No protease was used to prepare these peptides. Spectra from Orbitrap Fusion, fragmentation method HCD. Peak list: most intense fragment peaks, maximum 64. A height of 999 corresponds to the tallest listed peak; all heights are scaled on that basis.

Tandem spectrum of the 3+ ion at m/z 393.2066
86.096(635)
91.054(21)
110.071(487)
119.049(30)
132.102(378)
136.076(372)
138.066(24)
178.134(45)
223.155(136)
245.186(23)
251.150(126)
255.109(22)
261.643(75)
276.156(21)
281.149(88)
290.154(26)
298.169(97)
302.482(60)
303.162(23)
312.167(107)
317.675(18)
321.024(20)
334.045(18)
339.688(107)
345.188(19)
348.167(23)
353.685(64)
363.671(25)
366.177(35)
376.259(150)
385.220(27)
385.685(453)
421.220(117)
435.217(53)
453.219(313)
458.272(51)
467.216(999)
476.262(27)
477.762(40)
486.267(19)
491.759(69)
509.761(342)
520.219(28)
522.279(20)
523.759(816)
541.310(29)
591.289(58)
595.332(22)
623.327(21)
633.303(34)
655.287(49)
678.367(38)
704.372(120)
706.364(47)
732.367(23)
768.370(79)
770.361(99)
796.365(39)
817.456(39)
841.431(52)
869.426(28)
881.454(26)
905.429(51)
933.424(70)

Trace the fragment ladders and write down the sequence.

Precursor neutral mass is 1176.598 Da (m/z 393.2066, charge state 3+).

The b series goes from the N-terminus, and its starting value is a proton (1.007):
b2 251.150: +250.143 = a gap that could be H + L/I
b3 366.177: +115.027 = D
b4 522.279: +156.102 = R
b5 623.327: +101.048 = T
b6 770.361: +147.034 = M(+15.99)
b7 933.424: +163.063 = Y
Subtracting water and the last b ion from MH+: 226.17 = a gap consistent with L/I + L/I

These singly charged ions give only part of the sequence: {250.143}DRTM[+15.9949]Y{226.17}.

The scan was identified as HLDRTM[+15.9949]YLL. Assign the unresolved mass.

Gap 250.143 -> HL (250.143)
Gap 226.17 -> LL (226.168)
Whole peptide: calculated 1176.596 Da, measured 1176.598.

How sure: 99%
Fragment ions: immonium L/I 86.096 | immonium H 110.071 | y1 132.102 | immonium Y 136.076 | a2 223.155 | y2 245.186 | b2 251.150 | b4 2+ 261.643 | b5-H2O 2+ 303.162 | b5 2+ 312.167 | b3-H2O 348.167 | b3 366.177 | int LDR 385.220 | b6 2+ 385.685 | b7 2+ 467.216 | int LDRT 486.267 | int DRTM[+15.9949] 520.219 | b4 522.279 | b8 2+ 523.759 | a5 595.332 | b5 623.327 | b6-CH4SO 706.364 | b6 770.361 | b7-CH4SO 869.426 | a7 905.429 | b7 933.424